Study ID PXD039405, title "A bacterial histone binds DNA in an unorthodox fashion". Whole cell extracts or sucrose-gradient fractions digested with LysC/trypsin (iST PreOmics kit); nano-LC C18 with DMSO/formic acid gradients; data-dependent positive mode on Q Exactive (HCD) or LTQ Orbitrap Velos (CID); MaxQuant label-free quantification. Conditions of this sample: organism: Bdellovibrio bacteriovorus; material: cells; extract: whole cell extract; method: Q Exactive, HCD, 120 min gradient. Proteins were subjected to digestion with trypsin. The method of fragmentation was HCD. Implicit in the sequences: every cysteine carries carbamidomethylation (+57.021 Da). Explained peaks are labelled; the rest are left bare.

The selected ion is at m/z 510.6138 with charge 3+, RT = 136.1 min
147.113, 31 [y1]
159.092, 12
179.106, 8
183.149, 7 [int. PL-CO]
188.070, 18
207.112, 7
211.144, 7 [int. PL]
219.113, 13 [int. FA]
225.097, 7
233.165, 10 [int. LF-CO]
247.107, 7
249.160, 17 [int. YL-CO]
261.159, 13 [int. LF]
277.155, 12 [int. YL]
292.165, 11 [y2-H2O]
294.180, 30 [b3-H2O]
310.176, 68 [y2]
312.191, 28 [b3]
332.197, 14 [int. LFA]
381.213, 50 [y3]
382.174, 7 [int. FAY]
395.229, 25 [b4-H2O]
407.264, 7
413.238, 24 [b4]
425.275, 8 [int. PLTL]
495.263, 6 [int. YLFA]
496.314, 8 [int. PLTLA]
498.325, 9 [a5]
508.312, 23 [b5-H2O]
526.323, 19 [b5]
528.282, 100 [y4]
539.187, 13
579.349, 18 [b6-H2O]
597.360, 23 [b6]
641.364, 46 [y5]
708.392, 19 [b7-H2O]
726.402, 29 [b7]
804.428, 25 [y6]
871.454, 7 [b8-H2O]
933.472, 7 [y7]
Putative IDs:
1. TPLTLAEYLFAYK [confident, 99%]
Mods: none
Share of listed intensity explained: 90%
Bonds covered: 10 of 12
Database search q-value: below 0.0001
Protein match: Transglycosylase SLT domain-containing protein (B9G79_05610, A0A1Z3N6Q1)
Species: Bdellovibrio bacteriovorus
Precursor neutral mass: 1528.820 Da
Order not fixed by the main ion series: T1-L3